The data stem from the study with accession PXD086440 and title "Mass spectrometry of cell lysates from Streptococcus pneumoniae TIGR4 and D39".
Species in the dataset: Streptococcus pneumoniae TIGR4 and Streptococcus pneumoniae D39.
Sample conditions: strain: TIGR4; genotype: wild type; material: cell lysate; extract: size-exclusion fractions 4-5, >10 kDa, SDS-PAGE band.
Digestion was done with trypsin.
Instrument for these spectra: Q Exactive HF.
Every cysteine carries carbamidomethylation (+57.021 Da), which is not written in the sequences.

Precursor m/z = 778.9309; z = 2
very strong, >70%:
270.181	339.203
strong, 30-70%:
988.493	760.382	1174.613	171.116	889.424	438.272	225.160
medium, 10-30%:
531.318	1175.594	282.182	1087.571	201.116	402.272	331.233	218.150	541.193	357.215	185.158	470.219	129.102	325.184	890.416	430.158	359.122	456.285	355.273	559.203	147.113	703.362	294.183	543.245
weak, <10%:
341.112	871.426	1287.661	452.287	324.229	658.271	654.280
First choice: IGVISVVEGGDEALAK (prob. 0.99)
Calculated monoisotopic mass: 1555.8457 Da | Precursor mass error: +1.0 ppm | Explained intensity: 58% | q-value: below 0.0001 | Organism: Streptococcus pneumoniae | Neutral mass: 1555.847 Da | Order not shown by the fragments: I1-G2, G10-D11
What each peak is: 129.102 [y(1)-H2O]; 147.113 [y(1)]; 171.116 [b(2)]; 218.150 [y(2)]; 270.181 [b(3)]; 331.233 [y(3)]; 357.215 [int(GVIS)]; 359.122 [int(EGGD)]; 402.272 [y(4)]; 452.287 [b(5)-H2O]; 531.318 [y(5)]; 703.362 [y(7)]; 760.382 [y(8)]; 871.426 [y(9)-H2O]; 889.424 [y(9)]; 988.493 [y(10)]; 1087.571 [y(11)]; 1174.613 [y(12)]; 1287.661 [y(13)]